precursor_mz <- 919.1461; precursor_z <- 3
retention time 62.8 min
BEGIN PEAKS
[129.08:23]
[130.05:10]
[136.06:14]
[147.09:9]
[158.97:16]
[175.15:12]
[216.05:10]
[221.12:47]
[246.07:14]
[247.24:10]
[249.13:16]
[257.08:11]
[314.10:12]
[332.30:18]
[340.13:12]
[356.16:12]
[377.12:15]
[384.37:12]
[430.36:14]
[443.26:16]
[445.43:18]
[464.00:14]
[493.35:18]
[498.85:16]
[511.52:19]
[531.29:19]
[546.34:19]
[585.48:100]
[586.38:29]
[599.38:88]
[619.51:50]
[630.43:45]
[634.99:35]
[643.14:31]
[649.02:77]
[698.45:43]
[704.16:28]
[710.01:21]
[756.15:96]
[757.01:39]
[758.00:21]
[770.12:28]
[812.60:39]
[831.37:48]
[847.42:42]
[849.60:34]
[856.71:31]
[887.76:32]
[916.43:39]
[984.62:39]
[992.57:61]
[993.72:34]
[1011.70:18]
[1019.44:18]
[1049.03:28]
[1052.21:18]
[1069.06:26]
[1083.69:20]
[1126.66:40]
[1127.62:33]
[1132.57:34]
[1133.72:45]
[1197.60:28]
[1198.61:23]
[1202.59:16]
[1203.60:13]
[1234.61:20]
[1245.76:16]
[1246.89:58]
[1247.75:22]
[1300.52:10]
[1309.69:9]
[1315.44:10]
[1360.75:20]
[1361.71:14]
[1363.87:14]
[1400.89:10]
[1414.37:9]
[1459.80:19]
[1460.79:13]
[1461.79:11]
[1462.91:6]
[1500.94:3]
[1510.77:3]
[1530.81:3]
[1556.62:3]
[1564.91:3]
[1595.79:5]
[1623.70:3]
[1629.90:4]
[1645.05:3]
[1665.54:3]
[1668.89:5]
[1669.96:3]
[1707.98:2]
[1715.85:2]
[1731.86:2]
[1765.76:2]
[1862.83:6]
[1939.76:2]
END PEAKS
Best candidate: SADTQSISRNHVVDISESGLITIAGGK (99%)
Modified residues: none; Molecular formula: C115H195N35O43; Monoisotopic mass: 2754.4148 Da; Intensity explained: 37%; Protein: Glycerol-3-phosphate dehydrogenase, mitochondrial (GPD2, P43304); Location: 410-436; Taxon: Homo sapiens
Assignments: 129.08 [y1-18], 147.09 [y1], 158.97 [b2], 246.07 [a3], 314.10 [y4-18], 332.30 [y4], 445.43 [y5], 546.34 [y6], 599.38 [b11^2+], 643.14 [b18^3+], 649.02 [b12^2+], 698.45 [b13^2+], 756.15 [b14^2+], 812.60 [b15^2+], 916.43 [y10], 992.57 [b19^2+], 1049.03 [b20^2+], 1083.69 [y21^2+], 1132.57 [y12], 1197.60 [b11], 1198.61 [b11 isotope], 1245.76 [y13], 1360.75 [y14], 1361.71 [y14 isotope], 1459.80 [y15], 1460.79 [y15 isotope], 1510.77 [b14], 1595.79 [a15], 1623.70 [b15]

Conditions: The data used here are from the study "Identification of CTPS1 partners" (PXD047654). Sample origin: Homo sapiens. The study asks which proteins associate with the CTP synthetase CTPS1. GFP-tagged CTPS1 or GFP alone was stably expressed in CTPS1-knockout HEK293T cells and pulled down with anti-GFP beads for interactor identification by LC-MS/MS, with four independent samples per bait. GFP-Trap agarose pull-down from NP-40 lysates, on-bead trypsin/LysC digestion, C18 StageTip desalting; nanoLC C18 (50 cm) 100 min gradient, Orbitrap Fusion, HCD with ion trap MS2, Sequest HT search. Proteolysis was carried out with trypsin. Fragmentation: HCD; instrument: Orbitrap Fusion. Fragment m/z values are accurate only to about 0.5.